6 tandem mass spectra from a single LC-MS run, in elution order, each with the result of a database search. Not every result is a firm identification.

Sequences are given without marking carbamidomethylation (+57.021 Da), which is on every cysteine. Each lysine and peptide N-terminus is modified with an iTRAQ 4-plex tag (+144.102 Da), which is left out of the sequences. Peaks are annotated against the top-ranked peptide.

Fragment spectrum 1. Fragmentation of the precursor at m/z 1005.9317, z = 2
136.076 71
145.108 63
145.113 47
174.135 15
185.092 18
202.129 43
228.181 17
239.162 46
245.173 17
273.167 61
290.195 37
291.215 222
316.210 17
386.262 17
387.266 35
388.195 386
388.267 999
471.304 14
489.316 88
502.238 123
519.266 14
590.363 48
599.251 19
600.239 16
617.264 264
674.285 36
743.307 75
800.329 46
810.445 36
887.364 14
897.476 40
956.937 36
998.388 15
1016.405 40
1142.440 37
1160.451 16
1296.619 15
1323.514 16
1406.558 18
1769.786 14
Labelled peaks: 136.076 [Imm-Y]; 145.108 [tag ion]; 174.135 [a_1]; 202.129 [b_1]; 245.173 [a_2]; 273.167 [b_2]; 291.215 [y_1]; 388.195 [b_3]; 388.267 [y_2]; 471.304 [y_3-H2O]; 489.316 [y_3]; 502.238 [b_4]; 590.363 [y_4]; 599.251 [b_5-H2O]; 600.239 [b_5-NH3]; 617.264 [b_5]; 674.285 [b_6]; 743.307 [b_7-H3PO4]; 800.329 [b_8-H3PO4]; 810.445 [y_6]; 887.364 [b_9-H3PO4]; 897.476 [y_7]; 956.937 [parent-H3PO4 2+]; 1016.405 [b_10-H3PO4]; 1160.451 [b_12-H3PO4]; 1296.619 [y_12-H3PO4]; 1323.514 [b_13-H3PO4]
Assignment: GADNDGS[+79.9663]GSESGYTTPK
Probability: 80%
Lower-ranked matches: GADNDGSGS[+79.9663]ESGYTTPK 15%
The doubt is over which residue is modified.
Source protein: FMR1-interacting protein NUFIP2 (Nufip2, Q5F2E7); Organism: Mus musculus; Neutral mass: 2009.849 Da

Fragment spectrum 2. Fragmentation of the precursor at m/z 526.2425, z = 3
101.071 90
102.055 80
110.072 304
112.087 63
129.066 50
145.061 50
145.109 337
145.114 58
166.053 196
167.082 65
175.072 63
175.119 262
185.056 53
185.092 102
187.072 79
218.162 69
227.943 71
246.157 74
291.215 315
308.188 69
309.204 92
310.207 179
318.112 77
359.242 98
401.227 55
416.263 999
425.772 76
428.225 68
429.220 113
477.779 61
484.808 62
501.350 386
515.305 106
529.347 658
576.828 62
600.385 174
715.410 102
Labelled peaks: 101.071 [Imm-Q]; 102.055 [y_1-CH4SO]; 112.087 [Imm-R-NH3]; 145.109 [tag ion]; 166.053 [y_1]; 187.072 [AD internal]; 218.162 [a_1]; 246.157 [b_1]; 359.242 [b_2]; 416.263 [b_3]; 429.220 [GQRS internal]; 501.350 [a_4]; 529.347 [b_4]; 600.385 [b_5]; 715.410 [b_6]
Assignment: TLGLADS[+79.9663]GQRSTM[+15.9949]
Probability: 35%
Lower-ranked matches: TLGLADSGQRS[+79.9663]TM[+15.9949] 35%; TLGLADSGQRST[+79.9663]M[+15.9949] 25%
The doubt is over which residue is modified.
Source protein: Plasma membrane ascorbate-dependent reductase CYBRD1 (Cybrd1, Q925G2); Organism: Mus musculus; Neutral mass: 1575.706 Da

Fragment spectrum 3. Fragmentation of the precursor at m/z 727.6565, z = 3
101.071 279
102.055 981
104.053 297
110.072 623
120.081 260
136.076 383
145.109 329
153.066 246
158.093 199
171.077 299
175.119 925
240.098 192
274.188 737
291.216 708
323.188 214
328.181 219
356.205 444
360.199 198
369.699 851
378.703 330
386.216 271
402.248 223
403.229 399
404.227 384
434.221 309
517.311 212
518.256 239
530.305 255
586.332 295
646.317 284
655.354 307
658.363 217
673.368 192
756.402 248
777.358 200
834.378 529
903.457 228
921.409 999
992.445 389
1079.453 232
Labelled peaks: 101.071 [Imm-Q]; 102.055 [Imm-E]; 104.053 [Imm-M]; 145.109 [tag ion]; 158.093 [y_1-NH3]; 175.119 [y_1]; 274.188 [y_2]; 386.216 [b_3-H2O]; 403.229 [y_3]; 404.227 [b_3]; 517.311 [b_4]; 518.256 [y_4]; 586.332 [b_5-H3PO4]; 646.317 [y_5]; 673.368 [b_6-H3PO4]; 777.358 [y_6]; 834.378 [y_7]; 903.457 [b_8-H3PO4]; 921.409 [y_8]; 992.445 [y_9]
Assignment: SATLS[+79.9663]STESTASGMQDEVR
Probability: 60%
Lower-ranked matches: SATLSS[+79.9663]TESTASGMQDEVR 25%; SATLSST[+79.9663]ESTASGMQDEVR 10%
The doubt is over which residue is modified.
Source protein: A-kinase anchor protein 12 (Akap12, Q9WTQ5); Organism: Mus musculus; Neutral mass: 2179.948 Da

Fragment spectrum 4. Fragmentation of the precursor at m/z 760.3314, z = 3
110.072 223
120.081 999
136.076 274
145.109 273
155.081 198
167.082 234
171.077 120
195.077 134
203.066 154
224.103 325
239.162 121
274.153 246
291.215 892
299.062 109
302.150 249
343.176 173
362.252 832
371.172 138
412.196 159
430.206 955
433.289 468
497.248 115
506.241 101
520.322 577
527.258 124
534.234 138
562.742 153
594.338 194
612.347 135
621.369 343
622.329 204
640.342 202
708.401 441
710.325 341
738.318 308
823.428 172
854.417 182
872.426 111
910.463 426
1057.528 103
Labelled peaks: 120.081 [Imm-F]; 136.076 [Imm-Y]; 145.109 [tag ion]; 155.081 [PG internal]; 203.066 [SD internal]; 274.153 [b_1]; 291.215 [y_1]; 302.150 [PGF internal]; 343.176 [b_2-H2O]; 362.252 [y_2]; 430.206 [b_3-H3PO4]; 433.289 [y_3]; 520.322 [y_4]; 527.258 [b_4-H3PO4]; 621.369 [y_5]; 640.342 [b_5-H3PO4]; 708.401 [y_6]; 710.325 [a_5]; 738.318 [b_5]; 823.428 [y_7]; 910.463 [y_8]; 1057.528 [y_9]
Assignment: ESS[+79.9663]PLYS[+79.9663]PGFSDSTSAAK
Probability: 65%
Lower-ranked matches: ES[+79.9663]SPLYS[+79.9663]PGFSDSTSAAK 25%
The doubt is over which residue is modified.
Source protein: Microtubule-associated protein 1B (Map1b, P14873); Organism: Mus musculus; Neutral mass: 2277.972 Da

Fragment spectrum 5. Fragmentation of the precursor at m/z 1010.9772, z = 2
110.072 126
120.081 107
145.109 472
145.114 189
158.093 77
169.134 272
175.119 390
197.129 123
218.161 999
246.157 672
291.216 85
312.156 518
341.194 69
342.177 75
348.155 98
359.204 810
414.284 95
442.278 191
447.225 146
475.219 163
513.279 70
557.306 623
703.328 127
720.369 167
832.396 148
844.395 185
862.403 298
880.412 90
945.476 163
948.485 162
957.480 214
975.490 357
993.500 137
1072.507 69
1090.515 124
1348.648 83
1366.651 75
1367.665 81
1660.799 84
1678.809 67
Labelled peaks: 145.109 [tag ion]; 158.093 [y_1-NH3]; 169.134 [PV-CO internal]; 175.119 [y_1]; 197.129 [PV internal]; 218.161 [a_1]; 246.157 [b_1]; 312.156 [PVD internal]; 341.194 [y_3-H2O]; 342.177 [y_3-NH3]; 348.155 [PYS internal]; 359.204 [y_3]; 414.284 [a_3]; 442.278 [b_3]; 475.219 [PVDY internal]; 557.306 [b_4]; 703.328 [PVDYID internal]; 720.369 [b_5]; 862.403 [y_8-H3PO4]; 948.485 [b_7]; 975.490 [y_9-H3PO4]; 1090.515 [y_10-H3PO4]
Assignment: TPVDYIDLPYSSS[+79.9663]PSR
Probability: 80%
Lower-ranked matches: TPVDYIDLPYS[+79.9663]SSPSR 10%; TPVDYIDLPYSS[+79.9663]SPSR 5%
The doubt is over which residue is modified.
Source protein: Sorbin and SH3 domain-containing protein 1 (Sorbs1, Q62417); Organism: Mus musculus; Neutral mass: 2019.940 Da

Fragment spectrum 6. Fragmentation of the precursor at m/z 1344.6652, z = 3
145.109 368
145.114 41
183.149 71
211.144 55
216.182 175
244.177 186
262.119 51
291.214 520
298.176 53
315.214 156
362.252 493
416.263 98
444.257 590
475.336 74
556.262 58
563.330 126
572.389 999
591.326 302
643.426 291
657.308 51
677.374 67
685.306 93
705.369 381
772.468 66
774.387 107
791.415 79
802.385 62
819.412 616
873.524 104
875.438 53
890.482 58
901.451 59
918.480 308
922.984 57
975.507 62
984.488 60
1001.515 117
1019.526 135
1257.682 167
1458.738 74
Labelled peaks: 145.109 [tag ion]; 183.149 [PL-CO internal]; 211.144 [PL internal]; 216.182 [a_1]; 244.177 [b_1]; 262.119 [FN internal]; 291.214 [y_1]; 298.176 [VTP internal]; 315.214 [b_2]; 362.252 [y_2]; 416.263 [a_3]; 444.257 [b_3]; 475.336 [y_3]; 556.262 [PLSEE internal]; 563.330 [a_4]; 572.389 [y_4]; 591.326 [b_4]; 643.426 [y_5]; 677.374 [a_5]; 685.306 [PLSEEE internal]; 705.369 [b_5]; 772.468 [y_6]; 791.415 [a_6]; 802.385 [b_6-NH3]; 819.412 [b_6]; 873.524 [y_7]; 890.482 [a_7]; 901.451 [b_7-NH3]; 918.480 [b_7]; 922.984 [y_15-H3PO4 2+]; 1001.515 [b_8-H2O]; 1019.526 [b_8]; 1257.682 [y_11]
Assignment: VAEFNNVTPLSEEEVTSVKDMS[+79.9663]PSAETEAPLAK
Probability: 85%
Lower-ranked matches: VAEFNNVTPLS[+79.9663]EEEVTSVKDMSPSAETEAPLAK 5%; VAEFNNVTPLSEEEVTS[+79.9663]VKDMSPSAETEAPLAK 5%
The doubt is over which residue is modified.
Mods: phosphorylation on S22; Source protein: Microtubule-associated protein 4 (Map4, P27546); Organism: Mus musculus; Neutral mass: 4030.974 Da

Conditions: The biological source of the sample is Mus musculus. Sample conditions: material: primary astrocytes; extract: singly phosphorylated peptides; fraction: 2. Proteolysis: trypsin. Spectra from Q Exactive.